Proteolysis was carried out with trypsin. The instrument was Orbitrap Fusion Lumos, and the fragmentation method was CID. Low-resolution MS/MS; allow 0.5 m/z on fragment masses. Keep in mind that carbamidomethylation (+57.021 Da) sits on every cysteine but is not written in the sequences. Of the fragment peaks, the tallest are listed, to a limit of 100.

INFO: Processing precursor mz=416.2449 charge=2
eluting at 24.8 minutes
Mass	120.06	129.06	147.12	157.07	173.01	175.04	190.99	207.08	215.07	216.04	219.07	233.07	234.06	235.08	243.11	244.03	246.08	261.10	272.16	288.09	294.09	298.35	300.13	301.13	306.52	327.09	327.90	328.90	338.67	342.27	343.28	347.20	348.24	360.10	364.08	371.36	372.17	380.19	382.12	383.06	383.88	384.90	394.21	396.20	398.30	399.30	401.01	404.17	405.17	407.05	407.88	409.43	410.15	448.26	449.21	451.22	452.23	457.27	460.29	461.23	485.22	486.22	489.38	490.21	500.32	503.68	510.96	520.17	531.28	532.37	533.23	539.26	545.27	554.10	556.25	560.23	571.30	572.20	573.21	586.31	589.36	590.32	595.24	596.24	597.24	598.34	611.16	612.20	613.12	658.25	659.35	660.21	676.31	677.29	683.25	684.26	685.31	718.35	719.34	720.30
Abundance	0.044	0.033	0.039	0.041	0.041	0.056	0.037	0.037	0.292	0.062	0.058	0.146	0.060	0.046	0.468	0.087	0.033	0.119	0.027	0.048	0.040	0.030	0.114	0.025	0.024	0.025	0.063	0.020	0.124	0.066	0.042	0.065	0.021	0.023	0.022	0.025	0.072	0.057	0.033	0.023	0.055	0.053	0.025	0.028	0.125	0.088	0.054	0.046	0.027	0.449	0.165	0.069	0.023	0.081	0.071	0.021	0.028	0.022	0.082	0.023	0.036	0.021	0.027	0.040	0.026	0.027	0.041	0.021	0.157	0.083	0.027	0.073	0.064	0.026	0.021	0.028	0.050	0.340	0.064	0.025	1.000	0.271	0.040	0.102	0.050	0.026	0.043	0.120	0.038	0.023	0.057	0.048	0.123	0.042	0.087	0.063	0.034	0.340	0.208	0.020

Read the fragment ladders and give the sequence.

The neutral mass is 830.475 Da for the 2+ precursor at m/z 416.2449.

In the y series, reading runs from the C-terminus and begins at water plus a proton (19.018):
y1 147.12: +128.10 = K/Q
y3 347.20: +200.08 = possibly A + E, or L/I + S, or T + V (order not shown)
y4 460.29: +113.09 = L/I
y5 589.36: +129.07 = E
y6 718.35: +128.99 = E
Delta mass, final y ion to intact peptide (MH+): 113.13 = L/I

b series, read from the N-terminus, starting from a proton (1.007):
b2 243.11: +242.10 = possibly E + L/I, or K/Q + N (order not shown)
b3 372.17: +129.06 = E
b4 485.22: +113.05 = L/I
From the last b ion up to MH+ less water: 328.25 = a gap (residues unknown)

The steps fix LEEL(200.08 Da)(K/Q), where a mass stands for residues that they leave open. I and L are not distinguished.

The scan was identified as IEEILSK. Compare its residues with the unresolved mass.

Gap 200.08 -> LS (200.116)
Calculated mass 830.475 Da; observed 830.475 Da.

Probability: 95%
Ion assignments:
y_1: 147.12
a_2: 215.07
b_2: 243.11
y_3: 347.20
b_3: 372.17
parent-H2O²⁺: 407.05
y_4: 460.29
y_4 iso1: 461.23
b_4: 485.22
y_5: 589.36
y_5 iso1: 590.32
y_6: 718.35
y_6 iso1: 719.34